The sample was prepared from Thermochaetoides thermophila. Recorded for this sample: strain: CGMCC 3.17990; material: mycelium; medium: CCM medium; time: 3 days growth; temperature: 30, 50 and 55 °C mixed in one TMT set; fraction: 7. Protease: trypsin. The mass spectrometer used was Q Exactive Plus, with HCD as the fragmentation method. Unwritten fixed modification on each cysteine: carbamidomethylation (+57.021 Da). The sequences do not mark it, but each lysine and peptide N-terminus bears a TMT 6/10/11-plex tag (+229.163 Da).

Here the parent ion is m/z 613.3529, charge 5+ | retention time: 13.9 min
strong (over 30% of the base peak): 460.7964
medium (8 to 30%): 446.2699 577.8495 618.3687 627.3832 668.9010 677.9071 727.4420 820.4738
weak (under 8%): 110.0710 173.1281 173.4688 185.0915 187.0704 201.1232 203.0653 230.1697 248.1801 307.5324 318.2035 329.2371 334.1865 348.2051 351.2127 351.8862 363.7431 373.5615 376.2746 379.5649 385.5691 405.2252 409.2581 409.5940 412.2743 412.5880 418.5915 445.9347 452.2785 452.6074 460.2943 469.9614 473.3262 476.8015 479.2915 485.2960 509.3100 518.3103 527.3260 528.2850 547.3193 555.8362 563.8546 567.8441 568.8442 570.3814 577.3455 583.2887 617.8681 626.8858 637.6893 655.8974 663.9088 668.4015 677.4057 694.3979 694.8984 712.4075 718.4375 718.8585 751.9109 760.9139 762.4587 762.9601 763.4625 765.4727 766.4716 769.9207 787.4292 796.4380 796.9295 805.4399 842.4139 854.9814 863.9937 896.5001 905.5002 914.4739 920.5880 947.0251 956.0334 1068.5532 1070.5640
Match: VHKETTVTVADSTTVDPPRPPK 99%
Mods: only the fixed ones | Theoretical neutral mass: 3061.7380 Da | Mass error: -3.2 ppm | Share of listed intensity explained: 71% | Backbone bonds with an ion: 18 of 21 | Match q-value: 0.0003 | Taxon: Chaetomium thermophilum | Order taken from the database: H2-E4
Fragment assignments: y1+ 376.2746, y2+ 473.3262, y3+ 570.3814, y4++ 363.7431, y6+ 920.5880, y6++ 460.7964, y6+++ 307.5324, y7++ 518.3103, y8++ 567.8441, y9++ 618.3687, y11++ 712.4075, y12++ 769.9207, y13++ 805.4399, y14++ 854.9814, y15++ 905.5002, b1+ 329.2371, b4++ 476.8015, b4+++ 318.2035, b5++ 527.3260, b5+++ 351.8862, b6++ 577.8495, b6+++ 385.5691, b7++ 627.3832, b7+++ 418.5915, b8++ 677.9071, b8+++ 452.2785, b9++ 727.4420, b9+++ 485.2960, b10++ 762.9601, b11++ 820.4738, b11+++ 547.3193, b12++ 863.9937, b21+++ 896.5001, y7-H2O++ 509.3100, y12-H2O++ 760.9139, y13-H2O++ 796.4380, y13-NH3++ 796.9295, b6-H2O++ 568.8442, b9-H2O++ 718.4375, b14-H2O++ 956.0334, int(TV-CO) 173.1281, int(AD) 187.0704, int(TV) 201.1232, int(DS) 203.0653, int(PPR) 351.2127, imm. H 110.0710, whole tag 230.1697, b10++ isotope 763.4625